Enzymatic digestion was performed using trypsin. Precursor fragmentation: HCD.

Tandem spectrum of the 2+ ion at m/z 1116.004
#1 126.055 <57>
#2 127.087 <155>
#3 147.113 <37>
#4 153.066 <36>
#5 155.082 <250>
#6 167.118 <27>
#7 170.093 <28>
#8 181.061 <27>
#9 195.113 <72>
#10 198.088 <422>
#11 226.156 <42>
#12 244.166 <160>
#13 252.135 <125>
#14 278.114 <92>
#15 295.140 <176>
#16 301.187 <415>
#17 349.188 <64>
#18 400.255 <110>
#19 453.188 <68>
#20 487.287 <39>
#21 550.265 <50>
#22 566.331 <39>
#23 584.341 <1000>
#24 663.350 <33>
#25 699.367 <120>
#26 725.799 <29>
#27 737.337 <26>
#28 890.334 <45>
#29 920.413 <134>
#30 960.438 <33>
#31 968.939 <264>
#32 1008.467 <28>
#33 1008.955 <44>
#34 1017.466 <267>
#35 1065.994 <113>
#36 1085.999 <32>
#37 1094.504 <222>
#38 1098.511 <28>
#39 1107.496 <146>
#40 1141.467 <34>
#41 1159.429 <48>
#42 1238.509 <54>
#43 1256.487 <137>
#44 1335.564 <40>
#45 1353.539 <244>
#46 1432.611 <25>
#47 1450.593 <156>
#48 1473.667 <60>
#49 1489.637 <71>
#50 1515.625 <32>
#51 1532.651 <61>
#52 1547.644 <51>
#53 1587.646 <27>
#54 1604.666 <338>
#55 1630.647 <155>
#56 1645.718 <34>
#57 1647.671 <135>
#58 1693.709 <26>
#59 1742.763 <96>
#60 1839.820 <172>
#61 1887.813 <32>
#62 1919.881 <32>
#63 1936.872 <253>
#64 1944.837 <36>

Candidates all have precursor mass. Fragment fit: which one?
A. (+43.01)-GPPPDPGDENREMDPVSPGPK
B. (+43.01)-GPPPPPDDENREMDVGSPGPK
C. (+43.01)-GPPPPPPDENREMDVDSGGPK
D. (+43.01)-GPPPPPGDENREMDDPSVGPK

(D)

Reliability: 99%
Peak annotations:
147.11,y1+
244.17,y2+
301.19,y3+
400.26,y4+
487.29,y5+
584.34,y6+
699.37,y7+
1473.67,y13+
737.34,y13++
1645.72,y15+
1742.76,y16+
1839.82,y17+
920.41,y17++
1936.87,y18+
968.94,y18++
1017.47,y19++
1065.99,y20++
198.09,b2+
295.14,b3+
1532.65,b14+
1647.67,b15+
226.16,y2-H2O+
566.33,y6-H2O+
1008.47,y19-H2O++
1008.96,y19-NH3++
1515.63,b14-NH3+
1630.65,b15-NH3+
170.09,a2+
1107.50,p-NH3++
127.09,PG-CO internal
155.08,PG internal
167.12,PP-CO internal
195.11,PP internal
252.14,PPG internal
349.19,PPPG internal